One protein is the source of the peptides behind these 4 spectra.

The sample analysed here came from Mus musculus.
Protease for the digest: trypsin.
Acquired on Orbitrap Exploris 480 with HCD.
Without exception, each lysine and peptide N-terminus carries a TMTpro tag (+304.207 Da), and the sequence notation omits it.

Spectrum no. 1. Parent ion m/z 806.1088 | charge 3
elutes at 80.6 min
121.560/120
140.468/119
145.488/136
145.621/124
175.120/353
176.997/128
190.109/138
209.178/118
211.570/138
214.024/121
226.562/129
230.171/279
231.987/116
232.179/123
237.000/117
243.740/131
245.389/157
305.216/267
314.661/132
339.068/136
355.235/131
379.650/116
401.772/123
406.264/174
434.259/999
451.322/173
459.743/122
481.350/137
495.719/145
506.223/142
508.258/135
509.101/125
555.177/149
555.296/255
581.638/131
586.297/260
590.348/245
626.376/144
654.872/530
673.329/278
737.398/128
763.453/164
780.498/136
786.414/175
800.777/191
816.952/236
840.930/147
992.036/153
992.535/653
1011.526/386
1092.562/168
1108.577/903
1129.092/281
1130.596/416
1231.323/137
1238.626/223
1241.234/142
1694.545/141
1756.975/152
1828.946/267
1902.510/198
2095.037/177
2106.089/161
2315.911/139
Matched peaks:
- y1 +R, 175.120
- y6, 586.297
- y7 +S, 673.329
- y8 +L, 786.414
- y10 +PQ, 1011.526
- y11 +P, 1108.577
- y16++, 992.036
- b1 +E, 434.259
- b5++, 590.348
- b6++ +E, 654.872
- a1, 406.264
- intact tag, 305.216
Hits:
- EPSKEEPPQLSGPEAGR: very strong

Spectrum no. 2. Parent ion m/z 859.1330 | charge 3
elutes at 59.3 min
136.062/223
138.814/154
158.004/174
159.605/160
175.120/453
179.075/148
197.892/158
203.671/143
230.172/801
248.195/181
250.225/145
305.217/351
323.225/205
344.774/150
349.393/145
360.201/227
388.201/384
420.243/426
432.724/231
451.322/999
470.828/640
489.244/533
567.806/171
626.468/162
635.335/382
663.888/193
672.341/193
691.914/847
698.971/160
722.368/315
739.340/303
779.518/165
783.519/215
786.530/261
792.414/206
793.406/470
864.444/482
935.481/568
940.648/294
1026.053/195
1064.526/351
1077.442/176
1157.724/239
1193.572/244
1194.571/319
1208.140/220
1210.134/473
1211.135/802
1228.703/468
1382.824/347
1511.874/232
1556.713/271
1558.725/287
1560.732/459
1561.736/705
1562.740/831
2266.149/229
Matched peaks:
- y1 +K, 451.322
- y3 +GK, 940.648
- y3++, 470.828
- y7, 1382.824
- y7++, 691.914
- y8 +E, 1511.874
- b1 +D, 420.243
- b3 +SQ, 635.335
- b4 +S, 722.368
- b5 +A, 793.406
- b6 +A, 864.444
- b7 +A, 935.481
- b8 +E, 1064.526
- b9 +E, 1193.572
- y14-H2O++, 1026.053
- intact tag, 305.217
- b9 isotope, 1194.571
Hits:
- DSQSAAAEEPETDGKK: very strong

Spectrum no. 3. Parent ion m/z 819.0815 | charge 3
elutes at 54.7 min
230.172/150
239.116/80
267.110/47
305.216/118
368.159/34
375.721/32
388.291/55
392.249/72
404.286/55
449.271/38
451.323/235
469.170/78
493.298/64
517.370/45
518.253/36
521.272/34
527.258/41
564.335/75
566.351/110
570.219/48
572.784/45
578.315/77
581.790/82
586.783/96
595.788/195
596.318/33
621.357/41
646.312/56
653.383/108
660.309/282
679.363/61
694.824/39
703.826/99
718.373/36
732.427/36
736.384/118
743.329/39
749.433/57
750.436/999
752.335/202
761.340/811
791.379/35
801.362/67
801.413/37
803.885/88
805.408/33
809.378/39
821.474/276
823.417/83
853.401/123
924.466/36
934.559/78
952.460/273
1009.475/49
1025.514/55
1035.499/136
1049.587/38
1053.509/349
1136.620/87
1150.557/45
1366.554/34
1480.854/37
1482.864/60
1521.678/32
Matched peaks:
- y1 +K, 451.323
- y2 +D, 566.351
- y3 +S, 653.383
- y4 +P, 750.436
- y4++, 375.721
- y5 +A, 821.474
- y6 +L, 934.559
- y7 +D, 1049.587
- y8 +S, 1136.620
- b2 +GS, 449.271
- b3 +E, 578.315
- b4 +T, 679.363
- b5 +G, 736.384
- b6 +S, 823.417
- b7 +E, 952.460
- b8 +T, 1053.509
- b9++ +H, 595.788
- b10++ +E, 660.309
- b11++ +S, 703.826
- b12 +D, 1521.678
- b12++, 761.340
- b14++ +LA, 853.401
- y4-H2O, 732.427
- b5-H2O, 718.373
- b6-H2O, 805.408
- b8-H2O, 1035.499
- b9-H2O++, 586.783
- b11-H2O++, 694.824
- b12-H2O++, 752.335
- a7, 924.466
- a8, 1025.514
- internal TH, 239.116
- internal HE, 267.110
- internal ETH, 368.159
- internal HESD, 469.170
- intact tag, 305.216
Hits:
- GSETGSETHESDLAPSDK: very strong

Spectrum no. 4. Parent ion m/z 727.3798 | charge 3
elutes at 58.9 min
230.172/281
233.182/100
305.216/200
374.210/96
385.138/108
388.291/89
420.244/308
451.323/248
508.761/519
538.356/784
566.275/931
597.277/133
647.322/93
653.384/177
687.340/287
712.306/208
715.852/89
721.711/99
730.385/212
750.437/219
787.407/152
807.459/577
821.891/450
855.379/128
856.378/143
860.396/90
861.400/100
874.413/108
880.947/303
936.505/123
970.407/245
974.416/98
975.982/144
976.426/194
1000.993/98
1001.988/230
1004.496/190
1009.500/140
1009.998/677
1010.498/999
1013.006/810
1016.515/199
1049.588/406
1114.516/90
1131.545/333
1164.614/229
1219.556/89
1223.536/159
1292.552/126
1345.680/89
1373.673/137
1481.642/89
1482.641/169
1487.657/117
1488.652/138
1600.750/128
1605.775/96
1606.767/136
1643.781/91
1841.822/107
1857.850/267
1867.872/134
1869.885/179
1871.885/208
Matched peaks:
- y1 +K, 451.323
- y2 +S, 538.356
- y3 +D, 653.384
- y4 +P, 750.437
- y5 +G, 807.459
- y6 +E, 936.505
- y7 +L, 1049.588
- y8 +D, 1164.614
- y15++, 880.947
- b1 +D, 420.244
- b5++, 374.210
- b8 +GPD, 1016.515
- b8++, 508.761
- b9 +D, 1131.545
- b9++, 566.275
- b11 +LE, 1373.673
- b11++, 687.340
- b12++ +G, 715.852
- b14++ +PD, 821.891
- b5-NH3, 730.385
- b6-NH3, 787.407
- b9-NH3, 1114.516
- a11, 1345.680
- precursor-NH3+++, 721.711
- internal GPDD, 385.138
- intact tag, 305.216
Hits:
- DGGGRGPDDLEGPDSK: very strong

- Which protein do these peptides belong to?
  Protein PRRC2A (Prrc2a, Q7TSC1).